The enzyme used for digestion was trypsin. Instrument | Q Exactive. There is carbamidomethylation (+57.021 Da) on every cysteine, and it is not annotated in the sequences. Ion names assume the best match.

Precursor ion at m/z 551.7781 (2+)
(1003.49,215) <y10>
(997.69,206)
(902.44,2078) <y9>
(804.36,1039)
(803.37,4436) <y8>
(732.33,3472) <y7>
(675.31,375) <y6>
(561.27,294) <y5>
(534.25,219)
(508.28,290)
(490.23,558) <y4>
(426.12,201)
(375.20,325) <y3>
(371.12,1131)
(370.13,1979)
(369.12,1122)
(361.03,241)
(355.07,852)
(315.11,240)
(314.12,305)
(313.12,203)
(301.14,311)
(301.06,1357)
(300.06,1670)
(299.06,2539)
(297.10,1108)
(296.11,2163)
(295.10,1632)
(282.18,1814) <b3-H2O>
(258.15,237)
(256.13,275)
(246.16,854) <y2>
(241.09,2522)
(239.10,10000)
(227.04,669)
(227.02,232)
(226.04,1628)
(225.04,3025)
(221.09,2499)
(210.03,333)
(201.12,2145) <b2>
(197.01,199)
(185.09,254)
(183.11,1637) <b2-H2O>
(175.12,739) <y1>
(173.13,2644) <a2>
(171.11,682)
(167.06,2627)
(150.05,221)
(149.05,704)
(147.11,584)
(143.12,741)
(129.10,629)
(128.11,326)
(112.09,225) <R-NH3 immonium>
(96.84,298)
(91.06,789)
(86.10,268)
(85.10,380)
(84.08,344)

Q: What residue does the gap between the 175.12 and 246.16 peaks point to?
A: They sit 71.04 apart, and that matches alanine (A) (residue mass 71.04).

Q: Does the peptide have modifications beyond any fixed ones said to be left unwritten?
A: None.

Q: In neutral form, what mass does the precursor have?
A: A neutral mass of 1101.542 Da follows from (m/z − 1.00728) × 2.

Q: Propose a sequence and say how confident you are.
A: VTVAGNADEAR
ID confidence: 99%

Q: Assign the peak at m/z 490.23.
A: The peak at m/z 490.23 is y4: the last 4 residues (DEAR), charge 1+.

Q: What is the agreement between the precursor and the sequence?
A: Taking 551.7780 as the calculated m/z, the error equals +0.2 ppm.

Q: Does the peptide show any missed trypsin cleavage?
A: No, none.

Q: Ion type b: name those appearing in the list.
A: b2.